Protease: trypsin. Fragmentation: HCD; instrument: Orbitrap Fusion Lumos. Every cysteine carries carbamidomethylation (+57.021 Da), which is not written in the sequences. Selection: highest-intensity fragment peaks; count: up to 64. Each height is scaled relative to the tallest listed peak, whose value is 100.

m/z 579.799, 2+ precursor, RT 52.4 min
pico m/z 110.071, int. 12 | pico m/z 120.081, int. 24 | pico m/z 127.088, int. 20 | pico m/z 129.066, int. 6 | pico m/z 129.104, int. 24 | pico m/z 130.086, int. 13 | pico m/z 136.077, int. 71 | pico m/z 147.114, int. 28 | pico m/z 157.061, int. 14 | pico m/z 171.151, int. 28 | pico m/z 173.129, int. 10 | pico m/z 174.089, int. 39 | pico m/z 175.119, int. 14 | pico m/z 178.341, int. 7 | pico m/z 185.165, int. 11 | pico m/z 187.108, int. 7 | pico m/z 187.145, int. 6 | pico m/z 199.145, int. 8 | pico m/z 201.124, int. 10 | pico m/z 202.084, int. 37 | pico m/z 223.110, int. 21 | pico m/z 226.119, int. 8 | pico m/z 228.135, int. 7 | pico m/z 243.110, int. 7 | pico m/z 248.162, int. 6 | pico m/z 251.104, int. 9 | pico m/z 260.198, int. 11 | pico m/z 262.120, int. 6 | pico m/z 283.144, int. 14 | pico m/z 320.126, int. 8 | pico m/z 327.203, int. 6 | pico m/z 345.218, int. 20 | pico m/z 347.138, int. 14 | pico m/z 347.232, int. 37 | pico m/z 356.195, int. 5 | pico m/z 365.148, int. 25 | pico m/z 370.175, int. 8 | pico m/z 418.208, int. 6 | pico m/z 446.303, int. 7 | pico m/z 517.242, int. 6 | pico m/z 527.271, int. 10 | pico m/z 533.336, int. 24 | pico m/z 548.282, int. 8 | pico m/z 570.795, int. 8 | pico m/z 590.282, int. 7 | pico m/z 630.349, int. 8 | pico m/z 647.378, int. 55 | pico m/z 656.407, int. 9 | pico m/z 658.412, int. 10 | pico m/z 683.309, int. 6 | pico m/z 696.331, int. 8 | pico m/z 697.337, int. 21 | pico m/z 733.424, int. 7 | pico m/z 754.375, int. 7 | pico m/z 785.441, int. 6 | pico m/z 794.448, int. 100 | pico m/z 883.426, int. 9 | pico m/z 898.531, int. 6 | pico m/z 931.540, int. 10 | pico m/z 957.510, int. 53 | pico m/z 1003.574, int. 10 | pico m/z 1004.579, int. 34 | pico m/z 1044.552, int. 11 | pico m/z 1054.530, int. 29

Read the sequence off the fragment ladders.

Precursor m/z 579.799, charge 2+, neutral mass 1157.583 Da.

For the y series, read from the C-terminus and start from water plus a proton (19.018):
y1 147.114: +128.096 = K
y2 260.198: +113.084 = L/I
y3 347.232: +87.034 = S
y4 446.303: +99.071 = V
y5 533.336: +87.033 = S
y6 647.378: +114.042 = N
y7 794.448: +147.070 = F
y8 957.510: +163.062 = Y
y9 1044.552: +87.042 = S
Gap from the last y ion to MH+: 114.04 = N

From a start of one proton (1.007), the b ions read from the N-terminal end:
b2 202.084: +201.077 = a gap that may be N + S (this step gives no order)
b3 365.148: +163.064 = Y

With a calculated mass of 1157.572 Da, NSYFNSVSIK is the matched peptide. The ladders do not distinguish L from I.

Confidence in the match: secure, 99%
Peak annotations: 120.081 is immonium F | 129.104 is y1-H2O | 130.086 is y1-NH3 | 136.077 is immonium Y | 147.114 is y1 | 173.129 is int. SI-CO | 174.089 is a2 | 187.108 is int. SV | 201.124 is int. SI | 202.084 is b2 | 223.110 is int. SY-CO | 251.104 is int. SY | 260.198 is y2 | 262.120 is int. FN | 347.138 is b3-H2O | 347.232 is y3 | 365.148 is b3 | 446.303 is y4 | 533.336 is y5 | 570.795 is prec-H2O 2+ | 630.349 is y6-NH3 | 647.378 is y6 | 794.448 is y7 | 957.510 is y8 | 1044.552 is y9